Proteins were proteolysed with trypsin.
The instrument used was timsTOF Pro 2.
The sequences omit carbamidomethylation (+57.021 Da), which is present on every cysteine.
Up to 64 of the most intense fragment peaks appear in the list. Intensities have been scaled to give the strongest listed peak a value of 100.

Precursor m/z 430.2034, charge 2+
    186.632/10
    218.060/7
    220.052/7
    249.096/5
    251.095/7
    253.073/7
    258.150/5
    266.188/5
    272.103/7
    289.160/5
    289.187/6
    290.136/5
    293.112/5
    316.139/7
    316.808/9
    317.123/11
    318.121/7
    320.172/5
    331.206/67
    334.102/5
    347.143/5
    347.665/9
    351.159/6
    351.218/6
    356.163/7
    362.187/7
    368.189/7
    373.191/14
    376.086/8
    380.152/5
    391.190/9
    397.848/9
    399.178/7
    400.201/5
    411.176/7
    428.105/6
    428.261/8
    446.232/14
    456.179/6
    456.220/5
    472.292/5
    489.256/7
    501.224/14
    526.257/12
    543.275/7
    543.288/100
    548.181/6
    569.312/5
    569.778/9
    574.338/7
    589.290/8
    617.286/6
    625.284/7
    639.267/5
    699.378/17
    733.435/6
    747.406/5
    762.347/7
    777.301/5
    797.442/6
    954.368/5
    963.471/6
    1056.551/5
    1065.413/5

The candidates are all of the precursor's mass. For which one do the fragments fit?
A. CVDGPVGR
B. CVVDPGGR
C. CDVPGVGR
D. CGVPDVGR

Option: D; peptide: CGVPDVGR. Matches among the b and y ions: 3 for A, 2 for B, 2 for C and 6 for D.

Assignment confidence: 99%
Assigned peaks: 218.060 [b2] | 317.123 [b3] | 331.206 [y3] | 446.232 [y4] | 526.257 [y5-NH3] | 543.288 [y5] | 699.378 [y7]